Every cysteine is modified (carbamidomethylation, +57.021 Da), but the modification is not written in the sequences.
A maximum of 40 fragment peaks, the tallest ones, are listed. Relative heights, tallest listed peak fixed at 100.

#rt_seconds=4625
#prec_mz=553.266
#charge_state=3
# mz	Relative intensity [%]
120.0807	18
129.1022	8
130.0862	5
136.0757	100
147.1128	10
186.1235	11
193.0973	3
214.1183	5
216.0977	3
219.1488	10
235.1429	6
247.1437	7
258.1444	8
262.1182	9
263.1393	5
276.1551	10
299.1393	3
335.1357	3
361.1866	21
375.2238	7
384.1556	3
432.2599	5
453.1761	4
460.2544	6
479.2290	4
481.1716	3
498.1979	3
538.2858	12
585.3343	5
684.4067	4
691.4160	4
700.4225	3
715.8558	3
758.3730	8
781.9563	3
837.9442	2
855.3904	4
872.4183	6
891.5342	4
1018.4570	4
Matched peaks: 147.1128 [y1 +K], 276.1551 [y2 +E], 375.2238 [y3 +V], 538.2858 [y4 +Y], 758.3730 [y6 +GY], 872.4183 [y7 +N], 247.1437 [b2 +VF], 361.1866 [b3 +N], 460.2544 [b4 +V], 129.1022 [y1-H2O], 130.0862 [y1-NH3], 258.1444 [y2-H2O], 855.3904 [y7-NH3], 1018.4570 [y8-NH3], 219.1488 [a2], 432.2599 [a4], 186.1235 [int(NV-CO)], 214.1183 [int(NV)], 235.1429 [int(VY-CO)], 262.1182 [int(FN)], 263.1393 [int(VY)], 335.1357 [int(YNG)], 384.1556 [int(GYY)], 498.1979 [int(YYNG)], 120.0807 [F immonium], 136.0757 [Y immonium]
What it could be:
#1 VFNVYYNGYYVEK (confidence 0.99)
Modifications: none
Intensity explained: 86%
Cleavages seen: 9 of 12
Observed mass: 1656.776 Da
Order not fixed by the main ion series: V1-F2, G8-Y9

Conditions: enzyme=trypsin. Note that the data were acquired on Orbitrap Exploris 480 with HCD fragmentation.